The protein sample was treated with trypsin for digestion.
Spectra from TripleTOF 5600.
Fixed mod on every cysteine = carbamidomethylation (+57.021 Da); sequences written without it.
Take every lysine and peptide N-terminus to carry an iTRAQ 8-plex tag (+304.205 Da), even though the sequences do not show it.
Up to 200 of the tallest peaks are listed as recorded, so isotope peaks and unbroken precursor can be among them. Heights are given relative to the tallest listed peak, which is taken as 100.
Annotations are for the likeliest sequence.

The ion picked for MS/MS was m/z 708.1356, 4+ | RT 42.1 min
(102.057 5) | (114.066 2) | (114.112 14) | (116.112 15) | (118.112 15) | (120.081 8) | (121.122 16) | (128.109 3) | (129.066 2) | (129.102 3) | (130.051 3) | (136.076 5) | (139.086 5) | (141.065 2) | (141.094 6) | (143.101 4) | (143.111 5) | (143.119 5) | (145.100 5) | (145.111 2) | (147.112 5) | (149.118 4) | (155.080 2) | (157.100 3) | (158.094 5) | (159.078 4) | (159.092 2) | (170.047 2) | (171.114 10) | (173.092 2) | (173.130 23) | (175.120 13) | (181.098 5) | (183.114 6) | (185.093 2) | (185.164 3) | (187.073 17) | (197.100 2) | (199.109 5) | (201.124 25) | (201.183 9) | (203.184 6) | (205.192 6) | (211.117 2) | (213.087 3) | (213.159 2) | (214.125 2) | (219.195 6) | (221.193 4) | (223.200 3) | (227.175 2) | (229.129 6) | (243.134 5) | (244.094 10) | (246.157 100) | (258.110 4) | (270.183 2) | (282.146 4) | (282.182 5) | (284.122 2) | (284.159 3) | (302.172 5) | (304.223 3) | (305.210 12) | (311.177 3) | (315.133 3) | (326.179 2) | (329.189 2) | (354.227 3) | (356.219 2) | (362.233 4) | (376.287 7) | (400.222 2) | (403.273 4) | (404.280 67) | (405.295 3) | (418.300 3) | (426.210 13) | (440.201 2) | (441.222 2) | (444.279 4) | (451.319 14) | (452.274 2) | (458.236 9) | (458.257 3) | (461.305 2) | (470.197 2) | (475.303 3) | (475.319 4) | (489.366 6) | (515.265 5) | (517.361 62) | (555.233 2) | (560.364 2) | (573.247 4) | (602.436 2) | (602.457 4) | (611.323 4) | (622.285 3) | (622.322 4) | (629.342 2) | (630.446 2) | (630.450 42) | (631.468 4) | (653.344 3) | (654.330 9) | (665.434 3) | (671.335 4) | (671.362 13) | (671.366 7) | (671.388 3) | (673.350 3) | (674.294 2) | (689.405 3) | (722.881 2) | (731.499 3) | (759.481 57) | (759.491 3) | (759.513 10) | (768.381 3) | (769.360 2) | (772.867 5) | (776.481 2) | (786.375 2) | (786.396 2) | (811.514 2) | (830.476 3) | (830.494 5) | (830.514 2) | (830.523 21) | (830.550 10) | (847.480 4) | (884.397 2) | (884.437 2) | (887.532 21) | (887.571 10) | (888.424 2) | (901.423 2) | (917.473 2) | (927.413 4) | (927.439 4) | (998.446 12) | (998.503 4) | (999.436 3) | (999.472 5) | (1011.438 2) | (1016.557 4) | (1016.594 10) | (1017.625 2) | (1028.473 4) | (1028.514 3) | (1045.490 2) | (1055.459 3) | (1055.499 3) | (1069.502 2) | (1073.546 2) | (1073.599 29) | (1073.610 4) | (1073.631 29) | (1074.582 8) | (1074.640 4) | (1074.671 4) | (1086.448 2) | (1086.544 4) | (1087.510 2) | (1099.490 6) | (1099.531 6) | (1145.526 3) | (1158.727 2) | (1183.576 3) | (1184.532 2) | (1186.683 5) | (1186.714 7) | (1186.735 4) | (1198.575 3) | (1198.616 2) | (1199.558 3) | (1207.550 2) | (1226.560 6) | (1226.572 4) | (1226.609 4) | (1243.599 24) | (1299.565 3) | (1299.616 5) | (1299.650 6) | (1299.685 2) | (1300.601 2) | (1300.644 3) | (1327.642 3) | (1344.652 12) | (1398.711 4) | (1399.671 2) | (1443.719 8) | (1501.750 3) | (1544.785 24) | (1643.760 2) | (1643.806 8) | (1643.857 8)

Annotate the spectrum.
246.157 → y2
404.280 → b1
517.361 → b2
759.481 → b4
630.450 → b3
201.124 → int. VT
1243.599 → y12
1544.785 → y15
173.130 → int. VT-CO
830.523 → b5
187.073 → int. GE
121.122 → tag reporter
116.112 → tag reporter
118.112 → tag reporter
114.112 → tag reporter
426.210 → int. DGRP
175.120 → y1
671.362 → y6
1344.652 → y13
1016.594 → b7
171.114 → int. GL
244.094 → int. GEG
654.330 → y6-NH3
458.236 → y4
1443.719 → y14
1643.857 → y16
376.287 → a1
489.366 → a2
229.129 → y2-NH3
183.114 → int. VT-H2O
143.119 → int. GL-CO
302.172 → int. TVT
199.109 → int. TP
1186.683 → b9
243.134 → int. LE
158.094 → y1-NH3
181.098 → y3^2
258.110 → int. EAG
927.439 → y9-NH3
1028.473 → y10-NH3
159.078 → int. TG
1226.572 → y12-NH3
602.457 → a3
1073.610 → b8
185.164 → int. LV-CO
731.499 → a4
768.381 → y7-H2O
284.159 → int. TVT-H2O
653.344 → y6-H2O
1327.642 → y13-NH3
213.087 → int. PD
769.360 → y7-NH3
129.066 → int. AG
227.175 → int. LL
213.159 → int. LV
284.122 → int. PDA
1045.490 → y10
786.396 → y7
185.093 → int. PD-CO
356.219 → int. LLE
270.183 → int. GLV
141.065 → int. TG-H2O

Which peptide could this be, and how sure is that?
- VLLEAGEGLVTVTPTTGTDGRPDAR [0.99]

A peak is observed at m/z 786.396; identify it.
The ion observed at m/z 786.396 is y7. It represents the last 7 residues (DGRPDAR), charge 1+.

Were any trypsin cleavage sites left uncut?
No missed sites.